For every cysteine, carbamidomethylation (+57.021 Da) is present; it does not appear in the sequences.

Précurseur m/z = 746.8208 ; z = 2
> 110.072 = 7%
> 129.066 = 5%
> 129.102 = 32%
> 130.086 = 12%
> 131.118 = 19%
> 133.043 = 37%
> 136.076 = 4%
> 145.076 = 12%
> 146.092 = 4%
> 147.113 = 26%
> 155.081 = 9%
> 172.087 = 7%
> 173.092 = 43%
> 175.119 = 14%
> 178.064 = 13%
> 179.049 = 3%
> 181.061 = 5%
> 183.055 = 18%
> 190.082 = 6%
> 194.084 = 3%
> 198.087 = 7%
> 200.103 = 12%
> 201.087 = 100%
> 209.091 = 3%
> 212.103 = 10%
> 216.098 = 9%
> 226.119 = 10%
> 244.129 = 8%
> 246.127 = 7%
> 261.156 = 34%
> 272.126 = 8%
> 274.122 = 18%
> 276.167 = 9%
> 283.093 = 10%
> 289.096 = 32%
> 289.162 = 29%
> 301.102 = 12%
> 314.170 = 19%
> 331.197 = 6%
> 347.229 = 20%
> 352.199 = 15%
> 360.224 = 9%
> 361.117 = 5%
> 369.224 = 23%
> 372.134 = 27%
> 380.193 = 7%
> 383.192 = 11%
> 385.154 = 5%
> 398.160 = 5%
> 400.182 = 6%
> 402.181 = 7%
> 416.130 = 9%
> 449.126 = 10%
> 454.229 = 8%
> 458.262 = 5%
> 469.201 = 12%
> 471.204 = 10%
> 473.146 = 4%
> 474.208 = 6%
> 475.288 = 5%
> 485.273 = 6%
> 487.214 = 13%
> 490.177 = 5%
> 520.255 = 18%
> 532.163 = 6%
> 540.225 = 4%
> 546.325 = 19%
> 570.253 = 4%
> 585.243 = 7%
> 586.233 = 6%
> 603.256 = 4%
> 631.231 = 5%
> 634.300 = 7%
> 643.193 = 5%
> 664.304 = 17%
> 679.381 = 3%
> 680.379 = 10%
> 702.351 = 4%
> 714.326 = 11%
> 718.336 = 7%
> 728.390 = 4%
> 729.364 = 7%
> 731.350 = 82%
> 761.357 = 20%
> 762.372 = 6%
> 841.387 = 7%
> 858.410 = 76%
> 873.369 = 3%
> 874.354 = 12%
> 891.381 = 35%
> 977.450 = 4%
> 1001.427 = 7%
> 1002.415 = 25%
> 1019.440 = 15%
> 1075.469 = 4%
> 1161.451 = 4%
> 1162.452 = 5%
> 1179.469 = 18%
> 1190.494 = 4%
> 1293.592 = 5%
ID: AELCQCPNCVNK, probability 0.99
Modified residues: only the fixed ones
Elemental formula: C58H97N19O21S3
Mass error: +0.1 ppm
Cleavages seen: 10 of 11
Neutral mass: 1491.627 Da
Annotation:
| m/z | ion |
|---|---|
| 129.10 | y1-H2O |
| 130.09 | y1-NH3 |
| 133.04 | imm. C(cam) |
| 147.11 | y1 |
| 173.09 | a2 |
| 201.09 | b2 |
| 244.13 | y2-NH3 |
| 261.16 | y2 |
| 314.17 | b3 |
| 360.22 | y3 |
| 372.13 | internal-CPN |
| 402.18 | internal-LCQ |
| 449.13 | internal-CQC |
| 471.20 | internal-PNCV |
| 520.26 | y4 |
| 532.16 | internal-CPNC |
| 585.24 | internal-PNCVN |
| 634.30 | y5 |
| 714.33 | y6-NH3 |
| 731.35 | y6 |
| 874.35 | y7-NH3 |
| 891.38 | y7 |
| 1002.42 | y8-NH3 |
| 1019.44 | y8 |
| 1162.45 | y9-NH3 |
| 1179.47 | y9 |

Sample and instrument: Species listed for the study: Spodoptera frugiperda and Trichoplusia ni. Recorded for this sample: strain: Sf21; material: cells; extract: tryptic peptides, high pH reversed-phase prefractionated; method: MaxQuant Andromeda peak list, HCD FTMS. Digestion was done with trypsin. These are deconvoluted peaks, so an ion of higher charge, the precursor included, can appear at its 1+ m/z.